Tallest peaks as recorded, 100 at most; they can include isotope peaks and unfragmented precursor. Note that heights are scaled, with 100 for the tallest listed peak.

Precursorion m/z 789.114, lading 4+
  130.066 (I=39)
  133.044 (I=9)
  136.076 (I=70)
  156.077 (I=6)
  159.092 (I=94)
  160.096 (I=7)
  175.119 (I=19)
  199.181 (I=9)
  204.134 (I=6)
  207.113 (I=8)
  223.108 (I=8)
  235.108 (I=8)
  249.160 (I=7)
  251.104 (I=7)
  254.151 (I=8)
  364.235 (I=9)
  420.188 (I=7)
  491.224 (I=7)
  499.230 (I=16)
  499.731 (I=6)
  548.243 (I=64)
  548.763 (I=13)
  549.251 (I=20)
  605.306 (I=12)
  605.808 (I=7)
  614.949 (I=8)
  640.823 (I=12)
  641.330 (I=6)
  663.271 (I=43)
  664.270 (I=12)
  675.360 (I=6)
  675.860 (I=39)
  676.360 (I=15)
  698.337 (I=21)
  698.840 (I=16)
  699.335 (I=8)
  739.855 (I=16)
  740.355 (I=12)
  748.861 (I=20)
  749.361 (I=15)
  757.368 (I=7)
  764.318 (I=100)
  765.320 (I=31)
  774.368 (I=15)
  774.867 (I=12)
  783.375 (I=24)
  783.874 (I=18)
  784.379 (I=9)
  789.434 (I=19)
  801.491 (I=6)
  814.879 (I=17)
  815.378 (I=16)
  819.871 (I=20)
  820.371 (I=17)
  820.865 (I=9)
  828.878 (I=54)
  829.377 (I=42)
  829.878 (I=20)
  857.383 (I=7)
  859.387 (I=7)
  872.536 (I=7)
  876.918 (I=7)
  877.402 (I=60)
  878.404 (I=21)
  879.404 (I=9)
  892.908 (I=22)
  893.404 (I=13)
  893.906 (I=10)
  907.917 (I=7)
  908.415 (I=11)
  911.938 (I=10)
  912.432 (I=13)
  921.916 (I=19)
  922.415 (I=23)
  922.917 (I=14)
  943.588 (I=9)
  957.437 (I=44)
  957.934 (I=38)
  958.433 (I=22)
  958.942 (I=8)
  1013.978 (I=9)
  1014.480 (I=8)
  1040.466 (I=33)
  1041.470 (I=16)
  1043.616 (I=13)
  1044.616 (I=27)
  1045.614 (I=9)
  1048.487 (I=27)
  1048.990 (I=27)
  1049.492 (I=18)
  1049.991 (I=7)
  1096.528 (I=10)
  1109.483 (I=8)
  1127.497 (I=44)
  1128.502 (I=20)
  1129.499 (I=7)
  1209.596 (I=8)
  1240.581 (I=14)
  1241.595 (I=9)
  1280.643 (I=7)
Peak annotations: y1 at 175.119, y4 at 491.224, y5 at 548.243, y6 at 663.271, y7 at 764.318, y8 at 877.402, y9 at 1040.466, y10 at 1127.497, y11 at 1240.581, b3 at 364.235, b8++ at 499.230, b9 at 1096.528, b9++ at 548.763, b10 at 1209.596, b10++ at 605.306, b11 at 1280.643, b11++ at 640.823, b12++ at 698.337, b13++ at 748.861, b14++ at 828.878, b15++ at 921.916, b15+++ at 614.949, b16++ at 957.437, b17++ at 1013.978, y8-H2O at 859.387, y10-H2O at 1109.483, b13-H2O++ at 739.855, b14-H2O++ at 819.871, b18-H2O++ at 1048.487, a2 at 199.181, internal SY-CO at 223.108, internal SY at 251.104, Imm-C(cam) at 133.044, Imm-Y at 136.076, Imm-W at 159.092, Imm-W isotope at 160.096, b8++ isotope at 499.731, y5 isotope at 549.251, b10++ isotope at 605.808, b11++ isotope at 641.330, y6 isotope at 664.270, b12++ isotope at 698.840, b12++ 2nd isotope at 699.335, b13-H2O++ isotope at 740.355, b13++ isotope at 749.361, y7 isotope at 765.320, b14-H2O++ isotope at 820.371, b14-H2O++ 2nd isotope at 820.865, b14++ isotope at 829.377, b14++ 2nd isotope at 829.878, y8 isotope at 878.404, y8 2nd isotope at 879.404, b15++ isotope at 922.415, b15++ 2nd isotope at 922.917, b16++ isotope at 957.934, b16++ 2nd isotope at 958.433, b16++ 3rd isotope at 958.942, b17++ isotope at 1014.480, y9 isotope at 1041.470, b18-H2O++ isotope at 1048.990, b18-H2O++ 2nd isotope at 1049.492, b18-H2O++ 3rd isotope at 1049.991, y10 isotope at 1128.502, y10 2nd isotope at 1129.499, y11 isotope at 1241.595
Possible peptides:
#1 LLHHDDHEVLADTC(+57.02)WALSYLTDGSNDR, probability 99%
PTMs: carbamidomethylation on C14
Chemical formula: C135H201N39O47S
Calculated monoisotopic mass: 3152.4258 Da
Intensity explained: 75%
Cleavages seen: 18 of 26
Measured neutral mass: 3152.427 Da
Order not shown by the fragments: L1-H3, H4-E8, S24-D26

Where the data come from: Experimental condition: organism: Gallus gallus; fraction: high-pH fraction 7. Enzymatic digestion was performed using trypsin. For these measurements the instrument was Q Exactive and fragmentation was done by HCD.